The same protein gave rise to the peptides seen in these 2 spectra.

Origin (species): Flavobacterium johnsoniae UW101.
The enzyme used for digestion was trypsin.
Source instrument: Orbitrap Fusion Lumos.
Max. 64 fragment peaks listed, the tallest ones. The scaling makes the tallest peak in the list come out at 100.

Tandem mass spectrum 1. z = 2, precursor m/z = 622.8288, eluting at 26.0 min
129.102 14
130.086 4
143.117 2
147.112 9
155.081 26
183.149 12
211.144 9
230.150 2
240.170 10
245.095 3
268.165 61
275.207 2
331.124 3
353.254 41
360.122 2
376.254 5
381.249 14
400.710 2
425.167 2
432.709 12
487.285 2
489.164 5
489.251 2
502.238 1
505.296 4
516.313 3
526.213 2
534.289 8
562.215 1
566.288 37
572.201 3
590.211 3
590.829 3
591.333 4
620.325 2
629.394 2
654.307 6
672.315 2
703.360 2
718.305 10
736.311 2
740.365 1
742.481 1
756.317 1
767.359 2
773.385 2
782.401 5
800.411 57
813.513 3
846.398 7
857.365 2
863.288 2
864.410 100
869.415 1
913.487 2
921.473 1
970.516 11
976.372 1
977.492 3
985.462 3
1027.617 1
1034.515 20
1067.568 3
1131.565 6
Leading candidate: LPGIPM[Oxidation]DETKK
Estimated probability: 0.99
Next best: none
Fragment assignments: 147.112 y1, 275.207 y2, 376.254 y3, 505.296 y4, 620.325 y5, 767.359 y6, 864.410 y7, 432.709 y7++, 977.492 y8, 489.251 y8++, 1034.515 y9, 1131.565 y10, 566.288 y10++, 211.144 b2, 268.165 b3, 381.249 b4, 740.365 b7, 129.102 y1-H2O, 130.086 y1-NH3, 487.285 y4-H2O, 703.360 y6-CH4SO, 800.411 y7-CH4SO, 846.398 y7-H2O, 400.710 y7-CH4SO++, 970.516 y9-CH4SO, 1067.568 y10-CH4SO, 534.289 y10-CH4SO++, 183.149 a2, 240.170 a3, 353.254 a4, 590.829 parent-CH4SO++, 155.081 int PG, 230.150 int TK, 245.095 int PM[Oxidation], 360.122 int PM[Oxidation]D, 489.164 int PM[Oxidation]DE, 590.211 int PM[Oxidation]DET, 718.305 int PM[Oxidation]DETK, 591.333 parent-CH4SO++ isotope
Looks chimeric with: TNDVAILPSGKK, charge 2, m/z 621.85; its peaks: 331.124 b3, 516.313 y5, 629.394 y6, 742.481 y7, 813.513 y8, 1027.617 y10

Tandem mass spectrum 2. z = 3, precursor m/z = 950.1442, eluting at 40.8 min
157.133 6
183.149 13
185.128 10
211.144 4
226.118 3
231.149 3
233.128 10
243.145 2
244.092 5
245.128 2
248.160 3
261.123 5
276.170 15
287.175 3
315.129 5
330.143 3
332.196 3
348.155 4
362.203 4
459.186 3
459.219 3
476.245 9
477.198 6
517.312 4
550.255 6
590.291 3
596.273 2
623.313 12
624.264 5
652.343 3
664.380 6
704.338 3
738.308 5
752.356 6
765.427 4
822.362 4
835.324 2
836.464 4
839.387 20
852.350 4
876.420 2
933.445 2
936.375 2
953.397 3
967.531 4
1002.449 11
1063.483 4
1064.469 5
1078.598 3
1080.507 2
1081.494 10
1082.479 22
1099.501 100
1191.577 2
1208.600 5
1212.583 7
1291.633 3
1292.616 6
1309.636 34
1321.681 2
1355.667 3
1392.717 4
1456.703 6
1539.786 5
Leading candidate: LAFKGFTANKNEAFPIPYSEFNNTK
Estimated probability: 0.99
Next best: none
Fragment assignments: 248.160 y2, 362.203 y3, 476.245 y4, 623.313 y5, 752.356 y6, 839.387 y7, 1002.449 y8, 1099.501 y9, 550.255 y9++, 1212.583 y10, 1309.636 y11, 1456.703 y12, 185.128 b2, 332.196 b3, 517.312 b5, 664.380 b6, 765.427 b7, 836.464 b8, 1078.598 b10, 1321.681 b12, 1392.717 b13, 1539.786 b14, 459.219 y4-NH3, 822.362 y7-NH3, 1081.494 y9-H2O, 1082.479 y9-NH3, 1291.633 y11-H2O, 1292.616 y11-NH3, 652.343 b12-H2O++, 157.133 a2, 183.149 int PI-CO, 211.144 int PI, 233.128 int PY-CO, 243.145 int NK, 244.092 int NE, 245.128 int FP, 261.123 int PY, 276.170 int FK, 315.129 int NEA, 330.143 int EAF-H2O, 348.155 int EAF, 477.198 int PYSE, 624.264 int PYSEF, 738.308 int PYSEFN

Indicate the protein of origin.
RagB/SusD domain protein (Fjoh_1561, A5FJL9).

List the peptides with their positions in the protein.
LPGIPMDETKK (129-139), LAFKGFTANKNEAFPIPYSEFNNTK (480-504).

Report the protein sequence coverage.
The covered part amounts to 36 of 511 residues (7%).